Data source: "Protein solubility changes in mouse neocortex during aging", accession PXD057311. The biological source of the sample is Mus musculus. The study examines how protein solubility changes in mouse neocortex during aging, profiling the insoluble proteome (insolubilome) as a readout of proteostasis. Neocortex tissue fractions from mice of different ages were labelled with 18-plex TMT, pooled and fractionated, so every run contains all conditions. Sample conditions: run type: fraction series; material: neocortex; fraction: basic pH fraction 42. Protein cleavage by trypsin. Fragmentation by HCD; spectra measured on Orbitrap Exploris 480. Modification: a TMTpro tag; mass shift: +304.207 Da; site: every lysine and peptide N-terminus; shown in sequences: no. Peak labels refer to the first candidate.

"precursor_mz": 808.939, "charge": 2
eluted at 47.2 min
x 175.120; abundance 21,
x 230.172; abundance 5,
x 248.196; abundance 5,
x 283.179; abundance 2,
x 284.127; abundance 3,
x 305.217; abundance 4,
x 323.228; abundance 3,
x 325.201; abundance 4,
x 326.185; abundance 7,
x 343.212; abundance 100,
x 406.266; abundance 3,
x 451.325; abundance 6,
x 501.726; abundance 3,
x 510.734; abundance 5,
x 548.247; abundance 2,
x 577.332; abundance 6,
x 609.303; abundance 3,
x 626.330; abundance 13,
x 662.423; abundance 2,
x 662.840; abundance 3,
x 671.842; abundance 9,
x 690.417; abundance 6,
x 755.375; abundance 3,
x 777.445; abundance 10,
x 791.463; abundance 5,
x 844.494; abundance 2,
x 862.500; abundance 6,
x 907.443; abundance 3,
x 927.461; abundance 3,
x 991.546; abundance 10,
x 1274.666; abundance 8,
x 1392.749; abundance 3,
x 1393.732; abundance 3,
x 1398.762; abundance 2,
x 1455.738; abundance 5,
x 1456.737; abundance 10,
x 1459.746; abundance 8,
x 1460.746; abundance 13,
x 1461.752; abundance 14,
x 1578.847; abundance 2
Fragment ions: [(175.120, "y1"), (343.212, "y3"), (626.330, "y6"), (755.375, "y7"), (927.461, "y9"), (406.266, "b1"), (577.332, "b3"), (690.417, "b4"), (791.463, "b5"), (862.500, "b6"), (991.546, "b7"), (1274.666, "b10"), (325.201, "y3-H2O"), (326.185, "y3-NH3"), (609.303, "y6-NH3"), (844.494, "b6-H2O"), (662.423, "a4"), (284.127, "int. PAD"), (305.217, "tag ion")]
Peptide call: TGNLTAEPADPAR (prob. 0.99)
Modifications: only the fixed ones | Chemical formula: C62[13C]7H114N18[15N]2O24 | Bond coverage: 8 of 12 | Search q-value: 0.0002 | Observed mass: 1615.863 Da | Residues the ladder does not order: G2-N3, P8-D10, P11-A12